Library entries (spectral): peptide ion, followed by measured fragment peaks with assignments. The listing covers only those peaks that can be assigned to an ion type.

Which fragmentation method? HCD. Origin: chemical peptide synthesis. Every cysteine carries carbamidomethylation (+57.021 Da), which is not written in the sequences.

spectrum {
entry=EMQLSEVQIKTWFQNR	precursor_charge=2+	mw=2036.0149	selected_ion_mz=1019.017
m/z,Abundance,ion
101.071,0.05,imm. Q
120.081,0.12,imm. F
175.119,0.13,y1
243.081,0.06,b2-H2O
371.139,0.14,b3-H2O
389.150,0.23,b3
417.224,0.05,y3
484.223,0.05,b4-H2O
502.235,0.06,b4
564.291,0.15,y4
571.256,0.07,b5-H2O
589.266,0.06,b5
660.364,0.06,y10 2+
700.298,0.11,b6-H2O
718.310,0.11,b6
750.367,0.18,y5
759.901,0.05,y12-NH3 2+
768.407,0.17,y12 2+
817.380,0.13,b7
824.951,0.12,y13 2+
851.415,0.49,y6
880.465,0.11,y14-NH3 2+
888.978,0.16,y14 2+
923.432,0.06,b15-NH3 2+
945.434,0.11,b8
954.496,0.15,y15 2+
979.510,0.41,y7
1010.012,1.00,precursor-H2O 2+
1058.526,0.10,b9
1092.593,0.21,y8
1203.618,0.14,y9-NH3
1220.656,0.34,y9
1269.653,0.06,b11-H2O
1287.665,0.08,b11
1319.719,0.25,y10
1448.773,0.17,y11
1535.800,0.32,y12
1648.865,0.08,y13
}
Posterior probability: 99%

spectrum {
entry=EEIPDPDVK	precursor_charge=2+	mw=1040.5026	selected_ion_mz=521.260
m/z,Abundance,ion
129.102,0.03,y1-H2O
130.086,0.01,y1-NH3
147.113,0.05,y1
213.087,0.06,int PD
231.097,0.06,a2
241.082,0.08,b2-H2O
246.181,0.10,y2
259.092,0.36,b2
326.171,0.11,int IPD
335.674,0.45,y6 2+
354.166,0.07,b3-H2O
372.176,0.06,b3
392.216,0.06,y7 2+
425.167,0.08,int PDPD
458.261,0.25,y4
512.249,0.03,precursor-H2O 2+
512.740,0.01,precursor-NH3 2+
524.234,0.03,int PDPDV
573.288,0.04,y5
652.330,0.01,y6-H2O
670.340,1.00,y6
783.424,0.11,y7
}
Posterior probability: 99%